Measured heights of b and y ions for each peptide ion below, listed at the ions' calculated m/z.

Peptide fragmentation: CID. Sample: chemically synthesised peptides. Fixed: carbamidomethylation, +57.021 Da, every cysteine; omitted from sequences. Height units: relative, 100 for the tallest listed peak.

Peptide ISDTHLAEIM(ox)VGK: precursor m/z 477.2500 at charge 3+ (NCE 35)
147.113=1 y1, 152.105=1 y3^2, 201.123=3 b2, 204.134=1 y2, 277.632=1 b5^2, 282.165=1 y5^2
303.203=2 y3, 316.150=1 b3, 334.174=2 b6^2, 369.693=2 b7^2, 382.205=1 y7^2, 417.198=3 b4
434.214=3 b8^2, 450.238=4 y4, 507.276=4 y9^2, 554.257=5 b5, 557.800=9 y10^2, 563.322=3 y5
564.274=1 b10^2, 615.313=41 y11^2, 642.319=2 b12^2, 658.829=100 y12^2, 667.341=1 b6, 692.365=5 y6
738.378=1 b7, 763.402=5 y7, 867.421=1 b8, 876.486=1 y8, 980.505=1 b9, 1013.545=1 y9
1114.593=1 y10, 1127.540=1 b10

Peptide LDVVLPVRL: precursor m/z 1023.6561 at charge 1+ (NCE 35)
288.203=1 y2, 328.187=1 b3, 387.271=1 y3, 427.255=1 b4, 484.324=3 y4, 540.339=1 b5
597.408=1 y5, 637.392=1 b6, 696.477=1 y6, 736.460=1 b7, 795.545=100 y7, 892.561=4 b8
910.572=30 y8

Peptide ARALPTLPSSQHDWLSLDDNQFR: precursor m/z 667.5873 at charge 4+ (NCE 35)
228.146=1 b2, 255.163=1 b5^2, 282.648=1 y4^2, 299.183=1 b3, 322.187=11 y2, 362.229=15 b7^2
397.675=8 y6^2, 410.756=3 b8^2, 412.267=2 b4, 420.567=1 b12^3, 450.246=7 y3, 454.217=17 y7^2
454.272=17 b9^2, 458.909=2 b13^3, 497.733=12 y8^2, 497.788=12 b10^2, 509.319=3 b5, 515.908=1 y12^3
554.275=7 y9^2, 558.594=8 y13^3, 558.630=8 b15^3, 561.817=2 b11^2, 564.289=12 y4, 587.604=14 y14^3
587.641=14 b16^3, 610.367=17 b6, 616.615=1 y15^3, 625.336=3 b17^3, 630.346=2 b12^2, 648.966=100 y16^3
679.316=25 y5, 686.661=2 y17^3, 687.860=4 b13^2, 702.020=2 b19^3, 704.828=1 y11^2, 723.451=50 b7
740.034=6 b20^3, 780.900=42 b14^2, 782.721=31 b21^3, 790.389=2 y20^3, 794.343=62 y6, 814.068=1 y21^3
831.743=19 b22^3, 837.387=67 y13^2, 837.442=67 b15^2, 866.102=1 y22^3, 880.903=37 y14^2, 880.958=37 b16^2
907.427=8 y7, 907.536=8 b9, 924.419=2 y15^2, 937.500=17 b17^2, 972.945=48 y16^2, 994.459=15 y8
994.568=15 b10, 995.013=10 b18^2, 1029.487=1 y17^2, 1052.526=2 b19^2, 1107.543=1 y9, 1109.548=1 b20^2
1173.577=1 b21^2, 1408.649=1 y11

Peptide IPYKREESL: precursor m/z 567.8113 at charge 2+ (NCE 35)
211.144=1 b2, 219.134=1 y2, 329.705=1 b5^2, 348.177=1 y3, 374.207=1 b3, 381.211=1 y6^2
394.227=1 b6^2, 458.748=4 b7^2, 462.743=7 y7^2, 477.219=1 y4, 502.264=7 b8^2, 502.302=7 b4
511.269=100 y8^2, 633.320=3 y5, 658.404=1 b5, 761.415=4 y6, 787.446=1 b6, 916.489=1 b7
924.479=8 y7, 1003.521=1 b8, 1021.531=4 y8

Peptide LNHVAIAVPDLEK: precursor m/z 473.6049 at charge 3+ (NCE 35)
138.581=1 y2^2, 147.113=1 y1, 183.100=1 b3^2, 195.123=1 y3^2, 228.134=1 b2, 268.153=1 b5^2
276.155=1 y2, 301.163=41 y5^2, 324.695=5 b6^2, 350.697=8 y6^2, 360.214=9 b7^2, 365.193=1 b3
386.216=3 y7^2, 389.239=2 y3, 409.748=85 b8^2, 442.758=2 y8^2, 458.274=3 b9^2, 464.262=7 b4
478.277=1 y9^2, 504.266=2 y4, 515.788=1 b10^2, 535.299=4 b5, 572.330=2 b11^2, 596.340=2 y11^2
601.319=100 y5, 636.851=1 b12^2, 648.383=7 b6, 653.362=5 y12^2, 700.388=7 y6, 719.420=14 b7
771.425=6 y7, 818.488=13 b8, 884.509=1 y8, 955.546=1 y9, 1030.568=1 b10, 1143.652=1 b11

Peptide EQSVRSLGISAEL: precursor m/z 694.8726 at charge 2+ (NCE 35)
258.108=2 b2, 261.145=9 y2, 332.182=3 y3, 344.175=1 b6^2, 345.140=1 b3, 419.214=37 y4
429.227=1 b8^2, 444.209=1 b4, 485.769=1 b9^2, 529.285=3 b10^2, 532.298=6 y5, 564.804=6 b11^2
566.322=2 y11^2, 589.319=15 y6, 600.310=5 b5, 629.325=57 b12^2, 630.351=2 y12^2, 687.342=2 b6
702.403=1 y7, 789.435=4 y8, 800.426=21 b7, 857.448=6 b8, 945.536=8 y9, 970.532=100 b9
1044.605=2 y10, 1057.564=9 b10, 1128.601=18 b11, 1131.637=8 y11, 1257.643=1 b12

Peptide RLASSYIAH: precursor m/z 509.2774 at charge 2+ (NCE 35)
156.077=26 y1, 227.114=19 y2, 252.134=1 y4^2, 258.150=1 b5^2, 270.192=1 b2, 340.198=3 y3
341.230=1 b3, 396.224=2 b7^2, 428.262=1 b4, 431.227=1 y8^2, 431.743=1 b8^2, 503.261=1 y4
515.294=1 b5, 590.293=1 y5, 677.325=1 y6, 678.357=16 b6, 748.362=1 y7, 791.441=37 b7
861.446=2 y8, 862.478=100 b8

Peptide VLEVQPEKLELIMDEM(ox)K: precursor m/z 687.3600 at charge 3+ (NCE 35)
213.160=6 b2, 294.148=3 y2, 335.133=3 y5^2, 342.202=15 b3, 391.675=9 y6^2, 423.191=6 y3
441.271=11 b4, 448.217=9 y7^2, 462.263=1 b8^2, 512.738=3 y8^2, 518.805=6 b9^2, 538.218=46 y4
569.280=42 y9^2, 569.329=42 b5, 583.327=30 b10^2, 633.328=3 y10^2, 639.869=44 b11^2, 666.382=23 b6
669.258=100 y5, 696.411=27 b12^2, 697.849=8 y11^2, 746.375=43 y12^2, 761.931=16 b13^2, 782.342=55 y6
795.425=5 b7, 810.405=25 y13^2, 819.445=12 b14^2, 859.939=40 y14^2, 883.966=8 b15^2, 895.426=34 y7
923.520=5 b8, 924.460=100 y15^2, 957.484=15 b16^2, 981.002=7 y16^2, 1024.469=13 y8, 1036.604=5 b9
1137.553=2 y9, 1165.646=15 b10, 1265.648=1 y10, 1278.730=11 b11, 1391.814=2 b12, 1394.691=1 y11
1522.855=1 b13

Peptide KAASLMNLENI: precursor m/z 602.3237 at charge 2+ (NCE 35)
200.139=4 b2, 236.150=1 b5^2, 246.145=35 y2, 271.176=5 b3, 358.208=11 b4, 375.187=14 y3
415.234=1 b8^2, 471.293=50 b5, 479.755=5 b9^2, 488.271=18 y4, 536.776=88 b10^2, 602.314=1 y5
602.333=1 b6, 716.376=27 b7, 733.355=17 y6, 829.460=44 b8, 846.439=6 y7, 933.471=7 y8
958.503=100 b9, 1004.508=3 y9, 1072.546=14 b10, 1075.545=2 y10

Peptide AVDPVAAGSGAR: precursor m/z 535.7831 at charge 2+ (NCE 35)
171.113=6 b2, 175.119=5 y1, 246.156=2 y2, 286.140=20 b3, 295.156=1 y7^2, 303.178=8 y3
344.690=3 y8^2, 383.193=8 b4, 390.210=9 y4, 393.217=100 y9^2, 447.231=64 y5, 450.730=28 y10^2
482.261=39 b5, 500.265=53 y11^2, 518.268=92 y6, 553.298=32 b6, 589.305=61 y7, 624.335=33 b7
681.357=10 b8, 688.374=9 y8, 768.389=7 b9, 785.426=58 y9, 825.410=4 b10, 896.447=4 b11
900.453=22 y10, 999.522=1 y11

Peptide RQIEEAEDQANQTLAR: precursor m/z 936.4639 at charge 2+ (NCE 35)
285.167=1 b2, 359.240=1 y3, 398.251=1 b3, 460.288=1 y4, 486.225=1 b8^2, 527.294=8 b4
550.254=1 b9^2, 573.281=1 y10^2, 585.773=1 b10^2, 588.346=3 y5, 642.794=1 b11^2, 656.336=13 b5
673.321=1 y12^2, 702.389=2 y6, 706.824=1 b12^2, 727.373=4 b6, 757.348=2 b13^2, 773.426=2 y7
794.384=1 y14^2, 849.408=1 b15^2, 856.416=16 b7, 858.413=1 y15^2, 901.485=100 y8, 971.443=100 b8
1016.512=13 y9, 1099.501=5 b9, 1145.555=3 y10, 1170.539=6 b10, 1216.592=19 y11, 1284.582=6 b11
1345.634=10 y12, 1412.640=4 b12, 1474.677=2 y13, 1513.688=2 b13, 1587.761=3 y14, 1626.772=1 b14
1697.809=9 b15, 1715.819=7 y15

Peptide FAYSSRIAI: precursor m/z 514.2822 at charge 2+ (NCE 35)
203.139=13 y2, 219.113=39 b2, 316.223=4 y3, 323.698=1 y6^2, 356.674=1 b6^2, 382.176=20 b3
405.229=33 y7^2, 413.216=10 b7^2, 440.748=4 y8^2, 448.735=77 b8^2, 469.208=10 b4, 472.324=5 y4
556.240=2 b5, 559.356=22 y5, 646.388=47 y6, 712.341=11 b6, 809.452=100 y7, 825.425=35 b7
880.489=5 y8, 896.462=31 b8

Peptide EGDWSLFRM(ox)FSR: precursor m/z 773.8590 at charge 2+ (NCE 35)
262.151=1 y2, 302.098=1 b3, 409.219=2 y3, 430.216=1 y6^2, 486.758=1 y7^2, 488.178=1 b4
496.235=1 b8^2, 530.274=3 y8^2, 556.255=3 y4, 569.753=2 b9^2, 575.210=1 b5, 623.313=100 y9^2
643.287=1 b10^2, 680.827=5 y10^2, 686.803=1 b11^2, 688.294=2 b6, 709.338=30 y11^2, 712.356=1 y5
835.362=1 b7, 859.424=1 y6, 972.508=1 y7, 991.463=3 b8, 1059.540=1 y8, 1138.499=1 b9
1245.620=1 y9, 1285.567=1 b10, 1372.599=2 b11

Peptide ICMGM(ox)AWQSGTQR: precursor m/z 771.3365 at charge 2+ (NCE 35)
274.122=18 b2, 303.178=8 y2, 404.225=12 y3, 405.162=13 b3, 461.247=39 y4, 462.184=9 b4
467.230=5 y8^2, 540.748=5 y9^2, 548.279=100 y5, 569.259=36 y10^2, 609.219=27 b5, 634.779=47 y11^2
676.337=77 y6, 680.256=49 b6, 714.794=70 y12^2, 862.417=82 y7, 866.336=39 b7, 933.454=70 y8
994.394=37 b8, 1080.489=23 y9, 1081.426=26 b9, 1137.511=35 y10, 1138.448=24 b10, 1239.495=7 b11
1268.551=58 y11, 1367.554=13 b12, 1428.582=2 y12